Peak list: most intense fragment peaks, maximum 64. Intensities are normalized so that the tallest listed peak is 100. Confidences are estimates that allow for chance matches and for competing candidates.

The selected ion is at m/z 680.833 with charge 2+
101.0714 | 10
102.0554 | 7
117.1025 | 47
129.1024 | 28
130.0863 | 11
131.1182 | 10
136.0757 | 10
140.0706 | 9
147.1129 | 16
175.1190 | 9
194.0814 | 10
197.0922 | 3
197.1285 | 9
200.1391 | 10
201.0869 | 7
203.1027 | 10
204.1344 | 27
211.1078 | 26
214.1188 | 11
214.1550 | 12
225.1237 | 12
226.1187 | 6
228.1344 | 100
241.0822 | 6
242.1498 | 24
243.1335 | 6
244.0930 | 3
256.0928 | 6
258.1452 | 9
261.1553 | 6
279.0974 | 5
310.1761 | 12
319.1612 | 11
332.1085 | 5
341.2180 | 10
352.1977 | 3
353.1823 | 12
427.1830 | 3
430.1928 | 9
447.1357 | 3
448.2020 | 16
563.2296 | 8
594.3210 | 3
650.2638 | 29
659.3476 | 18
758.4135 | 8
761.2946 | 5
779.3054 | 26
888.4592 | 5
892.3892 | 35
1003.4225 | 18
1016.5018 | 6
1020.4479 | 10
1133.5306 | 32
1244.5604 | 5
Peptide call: VQLQLESDEDGK
Match confidence: 99%
Lower-ranked matches: none found
Calculated mass: 1359.6518 Da
Share of listed intensity explained: 67%
Residues the ladder does not order: V1-Q2
Assignments:
228.13  b2
892.39  y8
1133.53  y10
650.26  y6
129.10  y1-H2O
204.13  y2
779.31  y7
211.11  b2-NH3
242.15  int(QL)
1003.42  y9-NH3
147.11  y1
448.20  y4
214.16  int(QL-CO)
225.12  int(LE-H2O)
130.09  y1-NH3
319.16  y3
341.22  b3
101.07  Imm-Q
200.14  a2
1020.45  y9
430.19  y4-H2O
563.23  y5
102.06  Imm-E
243.13  int(LE)
761.29  y7-H2O
1244.56  y11-NH3
332.11  int(ESD)
447.14  int(SDED)

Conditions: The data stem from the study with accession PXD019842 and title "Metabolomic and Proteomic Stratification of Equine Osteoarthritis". The material is from Equus caballus. Conditions of this sample: material: synovial fluid; extract: ProteoMiner depleted. For digestion, trypsin was used. The peptides were measured on Q Exactive.